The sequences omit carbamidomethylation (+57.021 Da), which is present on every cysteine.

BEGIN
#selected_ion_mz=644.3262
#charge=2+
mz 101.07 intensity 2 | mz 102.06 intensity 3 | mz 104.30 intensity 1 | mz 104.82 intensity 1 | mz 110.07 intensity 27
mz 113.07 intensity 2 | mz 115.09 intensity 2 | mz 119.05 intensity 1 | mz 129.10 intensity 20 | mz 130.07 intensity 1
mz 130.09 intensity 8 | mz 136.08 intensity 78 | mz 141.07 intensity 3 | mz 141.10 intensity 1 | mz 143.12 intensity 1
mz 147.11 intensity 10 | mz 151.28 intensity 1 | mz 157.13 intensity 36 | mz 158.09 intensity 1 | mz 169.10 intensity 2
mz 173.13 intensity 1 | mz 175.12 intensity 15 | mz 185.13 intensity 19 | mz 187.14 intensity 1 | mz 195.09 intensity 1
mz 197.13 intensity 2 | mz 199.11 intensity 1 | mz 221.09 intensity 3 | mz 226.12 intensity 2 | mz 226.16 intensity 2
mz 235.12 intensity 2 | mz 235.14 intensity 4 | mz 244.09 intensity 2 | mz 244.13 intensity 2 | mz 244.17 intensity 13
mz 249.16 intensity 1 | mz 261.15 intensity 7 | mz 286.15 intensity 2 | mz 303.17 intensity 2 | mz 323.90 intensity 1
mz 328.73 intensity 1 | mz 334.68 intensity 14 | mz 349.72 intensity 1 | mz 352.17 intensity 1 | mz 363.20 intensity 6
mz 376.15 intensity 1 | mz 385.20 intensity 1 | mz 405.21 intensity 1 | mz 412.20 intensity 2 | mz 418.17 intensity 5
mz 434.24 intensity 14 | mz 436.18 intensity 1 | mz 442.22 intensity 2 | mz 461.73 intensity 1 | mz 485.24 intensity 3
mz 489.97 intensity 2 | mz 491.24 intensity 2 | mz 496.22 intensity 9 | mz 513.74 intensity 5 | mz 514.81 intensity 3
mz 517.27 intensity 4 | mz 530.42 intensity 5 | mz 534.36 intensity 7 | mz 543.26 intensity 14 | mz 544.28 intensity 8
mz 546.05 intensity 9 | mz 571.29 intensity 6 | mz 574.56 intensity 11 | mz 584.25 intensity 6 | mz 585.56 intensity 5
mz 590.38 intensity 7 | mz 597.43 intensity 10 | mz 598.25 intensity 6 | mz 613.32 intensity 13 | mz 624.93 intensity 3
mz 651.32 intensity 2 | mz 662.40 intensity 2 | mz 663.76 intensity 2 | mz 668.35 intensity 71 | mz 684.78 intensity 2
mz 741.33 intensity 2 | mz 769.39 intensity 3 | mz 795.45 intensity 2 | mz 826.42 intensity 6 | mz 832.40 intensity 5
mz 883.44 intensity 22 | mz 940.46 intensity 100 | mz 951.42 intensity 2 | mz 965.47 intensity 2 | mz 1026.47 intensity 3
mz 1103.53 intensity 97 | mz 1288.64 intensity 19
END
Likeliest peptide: ALYGGGTPHATSR, 99%
Mods: none | Chemical formula: C55H86N18O18 | Calculated mass: 1286.6367 Da | Mass error: +0.9 ppm | Share of listed intensity explained: 66% | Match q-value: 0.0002 | Species: Trypanosoma brucei | Observed mass: 1286.638 Da | Order not shown by the fragments: A1-L2, T11-S12
Peak assignments: 175.12 -> y1 | 363.20 -> y3 | 434.24 -> y4 | 571.29 -> y5 | 668.35 -> y6 | 334.68 -> y6²⁺ | 769.39 -> y7 | 385.20 -> y7²⁺ | 826.42 -> y8 | 883.44 -> y9 | 442.22 -> y9²⁺ | 940.46 -> y10 | 1103.53 -> y11 | 185.13 -> b2 | 405.21 -> b4 | 158.09 -> y1-NH3 | 651.32 -> y6-NH3 | 461.73 -> y10-H2O²⁺ | 543.26 -> y11-H2O²⁺ | 157.13 -> a2 | 199.11 -> int. TP | 221.09 -> int. YG | 235.12 -> int. PH | 110.07 -> imm(H) | 136.08 -> imm(Y)

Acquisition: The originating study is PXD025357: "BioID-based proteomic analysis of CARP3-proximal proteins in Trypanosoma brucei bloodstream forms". Species: Trypanosoma brucei. Protease: trypsin. Spectra from Q Exactive. Fragment m/z values are singly charged equivalents where a charge could be assigned, and as recorded otherwise.